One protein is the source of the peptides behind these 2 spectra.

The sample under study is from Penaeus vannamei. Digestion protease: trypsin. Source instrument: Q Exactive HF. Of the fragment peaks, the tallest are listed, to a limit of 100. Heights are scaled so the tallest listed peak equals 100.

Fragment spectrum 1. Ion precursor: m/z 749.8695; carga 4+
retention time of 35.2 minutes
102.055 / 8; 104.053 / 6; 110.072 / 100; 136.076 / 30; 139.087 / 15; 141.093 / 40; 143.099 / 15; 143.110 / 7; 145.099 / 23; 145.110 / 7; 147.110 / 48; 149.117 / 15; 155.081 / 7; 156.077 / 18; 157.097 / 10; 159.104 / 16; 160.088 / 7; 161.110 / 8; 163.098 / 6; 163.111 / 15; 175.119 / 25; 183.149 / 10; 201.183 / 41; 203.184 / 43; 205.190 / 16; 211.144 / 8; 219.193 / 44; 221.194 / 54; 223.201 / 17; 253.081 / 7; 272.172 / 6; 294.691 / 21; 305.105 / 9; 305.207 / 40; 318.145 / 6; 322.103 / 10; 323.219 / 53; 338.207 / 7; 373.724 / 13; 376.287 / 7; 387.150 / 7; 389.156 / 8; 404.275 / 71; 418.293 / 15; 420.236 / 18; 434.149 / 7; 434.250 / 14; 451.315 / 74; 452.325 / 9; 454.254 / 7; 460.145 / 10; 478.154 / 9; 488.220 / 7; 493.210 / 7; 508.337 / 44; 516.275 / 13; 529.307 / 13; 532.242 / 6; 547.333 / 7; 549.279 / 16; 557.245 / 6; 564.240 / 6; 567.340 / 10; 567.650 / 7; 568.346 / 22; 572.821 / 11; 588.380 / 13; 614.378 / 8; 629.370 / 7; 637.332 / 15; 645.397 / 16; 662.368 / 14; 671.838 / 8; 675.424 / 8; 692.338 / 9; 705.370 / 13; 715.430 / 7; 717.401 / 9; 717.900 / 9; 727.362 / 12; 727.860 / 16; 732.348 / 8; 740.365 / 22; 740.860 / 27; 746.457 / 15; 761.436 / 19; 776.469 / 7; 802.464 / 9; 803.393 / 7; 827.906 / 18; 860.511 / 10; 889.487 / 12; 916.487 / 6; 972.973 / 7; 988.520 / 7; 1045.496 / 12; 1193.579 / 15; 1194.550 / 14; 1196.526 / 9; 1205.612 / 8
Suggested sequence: (+304.21)-EDLVVNC(+57.02)AHPGYVDTDMTSHK(+304.21) (99%)
Explained peaks: {"102.06": "imm. E", "104.05": "imm. M", "110.07": "imm. H", "136.08": "imm. Y", "294.69": "y2++", "318.15": "int. PGY", "338.21": "y3++", "434.25": "b1", "451.32": "y1", "454.25": "y5++", "532.24": "int. PGYVD", "549.28": "b2", "588.38": "y2", "662.37": "b3", "671.84": "b9++", "740.37": "b11-NH3++", "740.86": "b11-NH3++ M+1", "761.44": "b4", "776.47": "y4", "827.91": "y12++", "860.51": "b5", "889.49": "y5-H2O", "1045.50": "b16++", "1196.53": "b19-NH3++", "1205.61": "b8"}

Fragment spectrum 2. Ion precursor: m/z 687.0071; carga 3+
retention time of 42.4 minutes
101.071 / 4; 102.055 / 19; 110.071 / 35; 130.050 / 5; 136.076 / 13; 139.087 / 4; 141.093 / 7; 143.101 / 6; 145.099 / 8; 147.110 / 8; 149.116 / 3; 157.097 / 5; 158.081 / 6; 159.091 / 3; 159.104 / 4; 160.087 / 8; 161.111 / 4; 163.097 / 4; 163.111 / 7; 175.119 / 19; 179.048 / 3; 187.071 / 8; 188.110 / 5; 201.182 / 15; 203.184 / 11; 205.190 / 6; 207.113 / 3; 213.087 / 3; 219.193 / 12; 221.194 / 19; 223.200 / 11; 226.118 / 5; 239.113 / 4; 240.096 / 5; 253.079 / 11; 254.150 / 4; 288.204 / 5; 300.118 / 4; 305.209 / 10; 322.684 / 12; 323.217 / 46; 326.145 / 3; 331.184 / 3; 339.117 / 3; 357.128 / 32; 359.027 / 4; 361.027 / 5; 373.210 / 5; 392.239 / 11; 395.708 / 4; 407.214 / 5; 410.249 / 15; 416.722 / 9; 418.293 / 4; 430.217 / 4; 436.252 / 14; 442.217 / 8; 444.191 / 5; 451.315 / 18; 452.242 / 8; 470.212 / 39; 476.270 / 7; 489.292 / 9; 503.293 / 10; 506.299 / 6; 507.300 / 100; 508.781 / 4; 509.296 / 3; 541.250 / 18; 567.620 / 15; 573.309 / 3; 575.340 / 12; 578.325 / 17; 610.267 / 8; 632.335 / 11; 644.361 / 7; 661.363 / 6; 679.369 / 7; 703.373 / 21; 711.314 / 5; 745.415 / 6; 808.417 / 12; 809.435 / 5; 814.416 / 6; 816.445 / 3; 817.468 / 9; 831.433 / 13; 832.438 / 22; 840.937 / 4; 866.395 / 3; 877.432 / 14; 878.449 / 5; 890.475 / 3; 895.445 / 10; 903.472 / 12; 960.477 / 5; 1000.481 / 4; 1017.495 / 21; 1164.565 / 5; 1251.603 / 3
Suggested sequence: (+304.21)-MAATESFGEQAENTIR (99%)
Explained peaks: {"101.07": "imm. Q", "102.06": "imm. E", "175.12": "y1", "288.20": "y2", "407.21": "y7-H2O++", "436.25": "b1", "503.29": "y4", "578.33": "b3", "632.34": "y5", "661.36": "b4-H2O", "679.37": "b4", "703.37": "y6", "808.42": "b5", "814.42": "y7-NH3", "831.43": "y7", "877.43": "b6-H2O", "895.45": "b6", "960.48": "y8", "1000.48": "y9-NH3", "1017.50": "y9", "1164.57": "y10", "1251.60": "y11"}

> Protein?
carbonyl reductase (NADPH) (C7M84_021111, A0A423SAA1).

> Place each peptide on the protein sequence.
MAATESFGEQAENTIR (132-147), EDLVVNCAHPGYVDTDMTSHK (257-277).

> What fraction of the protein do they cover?
37/322 residues (11%).